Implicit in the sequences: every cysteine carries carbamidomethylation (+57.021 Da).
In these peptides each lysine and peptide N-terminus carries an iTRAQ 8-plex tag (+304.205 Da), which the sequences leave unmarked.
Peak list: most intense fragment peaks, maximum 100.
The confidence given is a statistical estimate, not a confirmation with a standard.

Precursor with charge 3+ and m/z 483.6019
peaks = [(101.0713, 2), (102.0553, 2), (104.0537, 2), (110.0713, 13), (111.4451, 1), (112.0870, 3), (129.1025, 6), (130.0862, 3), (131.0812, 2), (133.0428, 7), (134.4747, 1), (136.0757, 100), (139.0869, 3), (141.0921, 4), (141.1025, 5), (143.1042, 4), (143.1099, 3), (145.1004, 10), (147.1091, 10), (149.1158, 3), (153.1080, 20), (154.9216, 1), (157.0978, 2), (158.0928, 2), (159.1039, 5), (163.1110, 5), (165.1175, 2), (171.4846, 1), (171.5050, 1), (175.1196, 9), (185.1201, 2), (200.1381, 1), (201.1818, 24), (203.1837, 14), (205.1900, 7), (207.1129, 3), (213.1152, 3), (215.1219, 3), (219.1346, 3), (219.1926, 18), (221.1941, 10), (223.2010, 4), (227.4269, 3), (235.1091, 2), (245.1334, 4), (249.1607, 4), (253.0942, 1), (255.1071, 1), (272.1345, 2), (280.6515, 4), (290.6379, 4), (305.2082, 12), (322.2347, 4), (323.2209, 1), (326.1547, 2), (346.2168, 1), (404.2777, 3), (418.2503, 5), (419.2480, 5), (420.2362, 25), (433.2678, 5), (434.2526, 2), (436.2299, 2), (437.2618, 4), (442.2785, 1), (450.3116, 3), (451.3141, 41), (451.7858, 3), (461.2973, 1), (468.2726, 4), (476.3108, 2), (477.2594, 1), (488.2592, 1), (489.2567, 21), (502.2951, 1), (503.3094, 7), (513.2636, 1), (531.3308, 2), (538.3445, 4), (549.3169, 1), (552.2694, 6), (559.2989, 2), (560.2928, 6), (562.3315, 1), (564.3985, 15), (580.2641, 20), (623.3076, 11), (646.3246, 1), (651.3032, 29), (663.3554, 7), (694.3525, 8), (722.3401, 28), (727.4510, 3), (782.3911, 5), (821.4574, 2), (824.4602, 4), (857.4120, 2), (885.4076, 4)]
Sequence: N[Deamidated]CAAYLK
Probability correct: 0.99
Close rivals: nothing close
Modified residues: deamidation on N1
Elemental formula: C50[13C]14H105N15[15N]2O18S
Theoretical neutral mass: 1447.7955 Da
Error: -8.0 ppm
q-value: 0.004
Precursor neutral mass: 1447.784 Da
Peak assignments:
133.0428,C(cam) immonium
136.0757,Y immonium
305.2082,cleaved tag
420.2362,b1+
451.3141,y1+
552.2694,a2+
564.3985,y2+
580.2641,b2+
623.3076,a3+
651.3032,b3+
722.3401,b4+
857.4120,a5+
885.4076,b5+

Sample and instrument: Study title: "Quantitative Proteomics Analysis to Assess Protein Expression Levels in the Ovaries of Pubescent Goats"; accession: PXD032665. Organism of origin: Capra hircus. Sample details: strain: Anhui white goat; material: ovary; itraq mix: prepubertal and pubertal ovaries. Digestion of the proteins employed trypsin. Run on Q Exactive HF.